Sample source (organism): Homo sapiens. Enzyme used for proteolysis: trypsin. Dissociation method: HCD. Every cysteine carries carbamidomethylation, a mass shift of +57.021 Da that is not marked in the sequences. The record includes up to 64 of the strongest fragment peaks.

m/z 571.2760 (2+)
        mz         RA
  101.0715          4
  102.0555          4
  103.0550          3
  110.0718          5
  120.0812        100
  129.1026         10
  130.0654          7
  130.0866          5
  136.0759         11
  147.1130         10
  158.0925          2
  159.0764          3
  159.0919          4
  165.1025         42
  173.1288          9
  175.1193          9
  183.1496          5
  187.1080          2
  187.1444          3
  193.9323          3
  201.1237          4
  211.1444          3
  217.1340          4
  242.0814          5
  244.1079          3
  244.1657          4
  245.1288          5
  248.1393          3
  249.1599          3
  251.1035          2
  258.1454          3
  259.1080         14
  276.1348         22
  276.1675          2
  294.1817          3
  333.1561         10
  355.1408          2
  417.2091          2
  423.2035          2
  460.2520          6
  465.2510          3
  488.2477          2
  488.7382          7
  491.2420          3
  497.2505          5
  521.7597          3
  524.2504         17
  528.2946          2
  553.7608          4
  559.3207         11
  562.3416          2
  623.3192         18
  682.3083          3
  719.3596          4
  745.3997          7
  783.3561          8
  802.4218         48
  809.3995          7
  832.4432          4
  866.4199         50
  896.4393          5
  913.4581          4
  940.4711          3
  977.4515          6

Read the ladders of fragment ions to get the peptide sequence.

Neutral precursor mass: 1140.537 Da, from m/z 571.2760 at charge 2+.

y series, read from the C-terminus, beginning at water plus a proton (19.018):
y1 175.1193: +156.1015 = R
y2 276.1675: +101.0482 = T
y3 423.2035: +147.0360 = M(+15.99)
y4 524.2504: +101.0469 = T
y5 623.3192: +99.0688 = V
y6 809.3995: +186.0803 = W
y7 866.4199: +57.0204 = G
Step from the last y ion to MH+: 275.12 = a gap, perhaps F + Q, or K + M(+15.99)

Reading the b ions from the N-terminus, with a proton (1.007) as the start:
b2 276.1348: +275.1275 = a gap, perhaps F + Q, or K + M(+15.99)
b3 333.1561: +57.0213 = G
b(n) 719.3596: +386.2035 = a gap of unknown composition
Whole peptide (MH+, less water) minus the last b ion: 404.17 = a gap of unknown composition

Together the steps give [275.1275]GWVTM(ox)TR, with each open stretch written as its mass.

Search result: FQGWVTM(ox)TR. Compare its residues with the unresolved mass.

FQ accounts for the 275.1275 gap (calc. 275.127).
The peptide's calculated mass is 1140.539 Da.

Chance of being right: 0.99
Peak annotations:
mz,ion
101.0715,imm. Q
120.0812,imm. F
158.0925,y1-NH3
159.0919,imm. W
173.1288,int. VT-CO
175.1193,y1
201.1237,int. VT
244.1079,int. GW
248.1393,a2
259.1080,b2-NH3
276.1348,b2
276.1675,y2
333.1561,b3
423.2035,y3
460.2520,y4-CH4SO
488.7382,y8-H2O^2+
524.2504,y4
559.3207,y5-CH4SO
623.3192,y5
719.3596,b6
745.3997,y6-CH4SO
802.4218,y7-CH4SO
809.3995,y6
866.4199,y7
977.4515,y8-NH3